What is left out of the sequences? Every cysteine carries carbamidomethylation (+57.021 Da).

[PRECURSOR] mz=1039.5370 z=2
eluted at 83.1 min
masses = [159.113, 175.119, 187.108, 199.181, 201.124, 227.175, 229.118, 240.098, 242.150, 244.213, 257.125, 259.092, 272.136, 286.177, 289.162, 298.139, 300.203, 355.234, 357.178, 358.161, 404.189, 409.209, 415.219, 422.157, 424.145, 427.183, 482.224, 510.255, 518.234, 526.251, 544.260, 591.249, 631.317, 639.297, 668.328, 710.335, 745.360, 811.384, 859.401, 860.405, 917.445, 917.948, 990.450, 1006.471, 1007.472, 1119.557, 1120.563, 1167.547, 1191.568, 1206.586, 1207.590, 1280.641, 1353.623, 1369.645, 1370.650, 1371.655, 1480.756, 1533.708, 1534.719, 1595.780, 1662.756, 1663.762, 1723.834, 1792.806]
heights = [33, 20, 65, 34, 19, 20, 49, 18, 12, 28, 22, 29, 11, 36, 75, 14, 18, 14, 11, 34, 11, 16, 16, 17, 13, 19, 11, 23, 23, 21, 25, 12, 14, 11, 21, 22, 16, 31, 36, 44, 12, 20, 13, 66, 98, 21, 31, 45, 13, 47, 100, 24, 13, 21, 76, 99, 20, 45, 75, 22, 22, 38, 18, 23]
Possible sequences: {"IIQQDSLINELTAETFDK": 0.99}
Elemental formula: C91H148N22O33 | Monoisotopic mass: 2077.0579 Da | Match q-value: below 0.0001 | Taxon: Entamoeba histolytica
Ions assigned:
  199.18 a2
  227.18 b2
  355.23 b3
  409.21 y3
  510.26 y4
  639.30 y5
  668.33 b6-NH3
  710.34 y6
  811.38 y7
  917.45 y16-H2O^2
  917.95 y16-H2O^2 13C
  1167.55 y10
  1280.64 y11
  1480.76 y13
  1595.78 y14
  1723.83 y15
Probably mixed in: SVVEEYYSIFNNLNDNR/2 at m/z 1038.49, with y1 175.12, b2 187.11, b3 286.18, y2 289.16, y3 404.19, b4 415.22, y4 518.23, b5 544.26, y5 631.32, y6 745.36, y7 859.40, y8 1006.47, y9 1119.56, y10 1206.59, y11 1369.65

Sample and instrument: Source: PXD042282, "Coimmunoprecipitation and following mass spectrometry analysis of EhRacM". Taxon: Entamoeba histolytica HM-1:IMSS. Sample conditions: strain: HM-1:IMSS; material: trophozoites; genotype: HA-EhRacM overexpression; treatment: DSP crosslinking; medium: BIS medium; extract: anti-HA co-immunoprecipitation eluate. The digest was prepared with trypsin. The instrument used was Orbitrap Fusion Lumos.